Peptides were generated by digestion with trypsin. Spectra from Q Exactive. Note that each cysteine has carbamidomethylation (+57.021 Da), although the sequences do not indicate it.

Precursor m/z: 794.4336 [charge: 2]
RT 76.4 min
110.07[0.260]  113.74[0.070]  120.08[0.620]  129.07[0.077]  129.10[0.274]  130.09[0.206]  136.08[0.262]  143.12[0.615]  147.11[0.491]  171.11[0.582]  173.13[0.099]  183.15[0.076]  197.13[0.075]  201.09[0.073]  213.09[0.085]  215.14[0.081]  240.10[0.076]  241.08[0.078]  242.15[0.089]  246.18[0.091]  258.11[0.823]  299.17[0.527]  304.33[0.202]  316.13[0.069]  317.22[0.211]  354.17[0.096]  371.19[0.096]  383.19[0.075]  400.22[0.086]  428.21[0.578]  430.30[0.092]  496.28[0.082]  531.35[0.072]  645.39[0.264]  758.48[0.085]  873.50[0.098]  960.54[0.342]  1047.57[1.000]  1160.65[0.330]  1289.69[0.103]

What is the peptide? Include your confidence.
GLQEISSDINTLAVK
Assignment confidence: 99%

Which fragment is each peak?
1047.57 (y10); 258.11 (int QE); 143.12 (a2); 171.11 (b2); 428.21 (b4); 299.17 (b3); 147.11 (y1); 960.54 (y9); 1160.65 (y11); 129.10 (y1-H2O); 645.39 (y6); 317.22 (y3); 130.09 (y1-NH3); 1289.69 (y12); 873.50 (y8); 371.19 (int LQE); 430.30 (y4); 246.18 (y2); 242.15 (int LQ); 400.22 (a4); 758.48 (y7); 215.14 (int TL); 240.10 (int QE-H2O); 197.13 (int TL-H2O); 531.35 (y5)

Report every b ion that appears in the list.
b2, b3 and b4.

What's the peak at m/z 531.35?
The peak at m/z 531.35 comes from y5, that is, the last 5 residues (TLAVK), charge 1+.